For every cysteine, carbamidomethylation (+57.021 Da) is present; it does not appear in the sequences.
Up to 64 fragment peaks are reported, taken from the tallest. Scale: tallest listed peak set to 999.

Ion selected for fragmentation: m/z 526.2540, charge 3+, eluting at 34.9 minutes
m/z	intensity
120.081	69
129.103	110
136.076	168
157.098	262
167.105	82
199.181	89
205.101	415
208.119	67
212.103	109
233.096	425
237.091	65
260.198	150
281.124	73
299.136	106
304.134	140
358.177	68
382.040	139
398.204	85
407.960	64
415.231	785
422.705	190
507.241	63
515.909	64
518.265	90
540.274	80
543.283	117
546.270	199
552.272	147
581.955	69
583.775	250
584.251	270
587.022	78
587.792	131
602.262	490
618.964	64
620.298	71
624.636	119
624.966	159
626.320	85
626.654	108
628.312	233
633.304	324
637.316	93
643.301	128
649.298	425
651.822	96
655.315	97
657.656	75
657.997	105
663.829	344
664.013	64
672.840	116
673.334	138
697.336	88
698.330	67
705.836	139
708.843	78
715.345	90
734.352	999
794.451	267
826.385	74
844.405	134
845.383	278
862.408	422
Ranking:
1) TMAPNSLQTSMPGNK (confidence 0.99)
Modified residues: none
Molecular formula: C64H109N19O23S2
Calculated monoisotopic mass: 1575.7385 Da
Intensity explained: 60%
Cleavages seen: 8 of 14
Source protein: Ameloblastin (AMBN, Q9NP70)
Location: 417-431
Taxon: Homo sapiens
Residues the ladder does not order: T1-M2, P4-S6, P12-K15
Labelled peaks: y1-H2O+ = 129.103 | a2+ = 205.101 | y4++ = 208.119 | internal PN = 212.103 | b2+ = 233.096 | internal PNS-H2O = 281.124 | internal PNS = 299.136 | b3+ = 304.134 | y4-NH3+ = 398.204 | y4+ = 415.231 | y8-H2O++ = 422.705 | y5+ = 546.270 | b6-H2O+ = 584.251 | b6+ = 602.262 | y12-H2O++ = 628.312 | y6+ = 633.304 | y12++ = 637.316 | y13-H2O++ = 663.829 | y13++ = 672.840 | b7-H2O+ = 697.336 | b7+ = 715.345 | y7+ = 734.352 | b8-NH3+ = 826.385 | y8-H2O+ = 844.405 | y8-NH3+ = 845.383 | y8+ = 862.408

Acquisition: The sample is from Homo sapiens. Ion dissociation was performed by HCD.